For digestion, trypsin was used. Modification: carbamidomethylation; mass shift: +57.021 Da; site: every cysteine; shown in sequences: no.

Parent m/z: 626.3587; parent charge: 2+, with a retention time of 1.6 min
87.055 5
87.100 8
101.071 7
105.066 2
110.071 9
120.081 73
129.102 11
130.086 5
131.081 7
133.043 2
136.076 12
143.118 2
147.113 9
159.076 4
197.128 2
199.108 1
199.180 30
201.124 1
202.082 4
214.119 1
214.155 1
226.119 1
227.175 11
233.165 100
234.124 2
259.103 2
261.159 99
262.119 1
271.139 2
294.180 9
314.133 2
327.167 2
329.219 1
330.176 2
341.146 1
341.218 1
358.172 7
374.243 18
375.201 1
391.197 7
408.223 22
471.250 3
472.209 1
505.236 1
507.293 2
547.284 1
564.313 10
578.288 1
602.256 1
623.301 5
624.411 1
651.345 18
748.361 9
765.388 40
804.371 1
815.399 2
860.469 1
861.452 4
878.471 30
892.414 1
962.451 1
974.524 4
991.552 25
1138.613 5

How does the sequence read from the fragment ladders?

Precursor record: m/z 626.3587 | charge 2+ | neutral mass 1250.703 Da.

y-ion ladder, read starting at the C-terminus, from H2O plus a proton (19.018):
y1 147.113: +128.095 = K
y2 294.180: +147.067 = F
y3 408.223: +114.043 = N
y4 507.293: +99.070 = V
y5 564.313: +57.020 = G
y6 651.345: +87.032 = S
y7 765.388: +114.043 = N
y8 878.471: +113.083 = L/I
y9 991.552: +113.081 = L/I
Gap between the last y ion and the whole peptide (MH+): 260.16 = a gap that fits F + L/I (order open)

b ladder, starting at 1.007 for a proton, read from the N-terminus:
b2 261.159: +260.152 = a gap that fits F + L/I (order open)
b3 374.243: +113.084 = L/I

From these steps alone: <gap 260.152>LLNSGVNFK. Each L may be isoleucine.

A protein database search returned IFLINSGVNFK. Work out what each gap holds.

The gap of 260.152 is IF, calculated 260.152.
Total: 1250.702 Da calculated, 1250.703 Da from the precursor.

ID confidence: near certain, 99%
What each peak is: 87.055 imm. N, 120.081 imm. F, 129.102 y1-18, 130.086 y1-17, 147.113 y1, 199.180 internal-LI-28, 202.082 internal-NS, 214.119 internal-VN, 227.175 internal-LI, 233.165 a2, 234.124 internal-NF-28, 259.103 internal-NSG, 261.159 b2, 262.119 internal-NF, 271.139 internal-GVN, 294.180 y2, 341.218 internal-LIN, 358.172 internal-NSGV, 374.243 b3, 391.197 y3-17, 408.223 y3, 507.293 y4, 547.284 y5-17, 564.313 y5, 651.345 y6, 748.361 y7-17, 765.388 y7, 860.469 y8-18, 861.452 y8-17, 878.471 y8, 974.524 y9-17, 991.552 y9